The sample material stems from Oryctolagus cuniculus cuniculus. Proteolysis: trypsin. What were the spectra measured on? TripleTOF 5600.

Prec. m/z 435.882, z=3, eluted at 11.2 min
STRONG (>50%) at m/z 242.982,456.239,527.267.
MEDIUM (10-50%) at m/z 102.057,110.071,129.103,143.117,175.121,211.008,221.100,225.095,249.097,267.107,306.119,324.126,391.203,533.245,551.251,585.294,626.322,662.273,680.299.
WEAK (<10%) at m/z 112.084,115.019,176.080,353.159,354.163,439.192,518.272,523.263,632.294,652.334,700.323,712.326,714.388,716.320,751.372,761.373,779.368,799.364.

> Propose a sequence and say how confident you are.
EHGLGGEVAGSHR (confident)

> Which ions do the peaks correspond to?
* 456.239 = y4
* 527.267 = y5
* 680.299 = b7
* 110.071 = imm. H
* 249.097 = b2-H2O
* 324.126 = b3
* 267.107 = b2
* 306.119 = b3-H2O
* 533.245 = b6-H2O
* 551.251 = b6
* 175.121 = y1
* 353.159 = internal AGSH
* 751.372 = a8
* 523.263 = a6
* 779.368 = b8

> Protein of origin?
Transmembrane protein 205 (TMEM205, G1SVT0), residues 123 to 135.

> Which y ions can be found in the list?
y1, y4 and y5.

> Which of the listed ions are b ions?
b2, b3, b6, b7 and b8.